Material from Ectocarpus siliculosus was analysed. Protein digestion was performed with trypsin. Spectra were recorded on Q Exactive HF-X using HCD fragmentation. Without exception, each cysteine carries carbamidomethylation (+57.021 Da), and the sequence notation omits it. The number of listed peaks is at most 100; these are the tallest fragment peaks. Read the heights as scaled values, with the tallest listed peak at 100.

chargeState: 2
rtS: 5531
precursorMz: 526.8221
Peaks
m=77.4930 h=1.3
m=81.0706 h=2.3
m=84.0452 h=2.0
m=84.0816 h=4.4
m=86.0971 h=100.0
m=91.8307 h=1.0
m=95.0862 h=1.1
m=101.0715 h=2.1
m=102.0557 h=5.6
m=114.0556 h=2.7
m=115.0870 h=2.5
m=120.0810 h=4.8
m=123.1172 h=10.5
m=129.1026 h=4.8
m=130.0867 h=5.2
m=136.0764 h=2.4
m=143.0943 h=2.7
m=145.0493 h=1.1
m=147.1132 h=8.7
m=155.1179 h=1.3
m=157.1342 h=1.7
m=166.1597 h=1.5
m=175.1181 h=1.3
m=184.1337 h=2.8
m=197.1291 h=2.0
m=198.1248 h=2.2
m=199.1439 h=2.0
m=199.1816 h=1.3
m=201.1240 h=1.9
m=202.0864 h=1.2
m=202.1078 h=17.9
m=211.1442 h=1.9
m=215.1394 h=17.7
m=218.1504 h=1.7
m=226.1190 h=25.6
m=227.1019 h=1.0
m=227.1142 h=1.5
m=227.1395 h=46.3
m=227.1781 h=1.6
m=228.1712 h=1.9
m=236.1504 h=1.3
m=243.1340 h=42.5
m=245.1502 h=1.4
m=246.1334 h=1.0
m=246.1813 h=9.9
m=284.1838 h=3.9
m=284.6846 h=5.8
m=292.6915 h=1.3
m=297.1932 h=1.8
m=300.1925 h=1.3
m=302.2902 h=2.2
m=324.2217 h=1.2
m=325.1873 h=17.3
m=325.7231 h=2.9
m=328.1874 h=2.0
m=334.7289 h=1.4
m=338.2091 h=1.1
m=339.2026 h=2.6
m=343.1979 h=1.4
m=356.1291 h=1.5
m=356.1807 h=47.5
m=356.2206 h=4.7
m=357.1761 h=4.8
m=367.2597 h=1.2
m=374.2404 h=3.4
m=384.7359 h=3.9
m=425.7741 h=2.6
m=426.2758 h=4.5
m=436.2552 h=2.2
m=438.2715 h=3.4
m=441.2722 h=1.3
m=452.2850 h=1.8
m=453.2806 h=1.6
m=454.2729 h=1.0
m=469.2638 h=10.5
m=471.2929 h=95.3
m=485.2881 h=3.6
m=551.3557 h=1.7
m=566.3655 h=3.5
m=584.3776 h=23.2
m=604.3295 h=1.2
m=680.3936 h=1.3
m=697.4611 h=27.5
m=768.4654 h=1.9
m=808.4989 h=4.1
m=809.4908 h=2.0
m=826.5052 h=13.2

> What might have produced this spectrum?
(ac)-ALELLPQVK [high, 99%]

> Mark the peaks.
ion	m/z
imm. L/I	86.10
y4	471.29
b3	356.18
b2	227.14
internal LE	243.13
y6	697.46
internal PQ	226.12
y5	584.38
internal LE-CO	215.14
internal PQV	325.19
y7	826.51
b4	469.26
y2	246.18
y1	147.11
imm. E	102.06
y1-NH3	130.09
y1-H2O	129.10
internal LEL	356.22
imm. K-NH3	84.08
y7-H2O	808.50
internal LPQV	438.27
y3	374.24
b1	114.06
internal LPQ	339.20
internal PQ-CO	198.12
imm. Q	101.07
a3	328.19
a2	199.14
imm. E-H2O	84.05
internal LP	211.14
y2-H2O	228.17
internal LLPQ	452.29
internal LL	227.18
y4-H2O	453.28
internal LL-CO	199.18
a4	441.27
y5 2+	292.69
y4 2+	236.15
internal LEL-H2O	338.21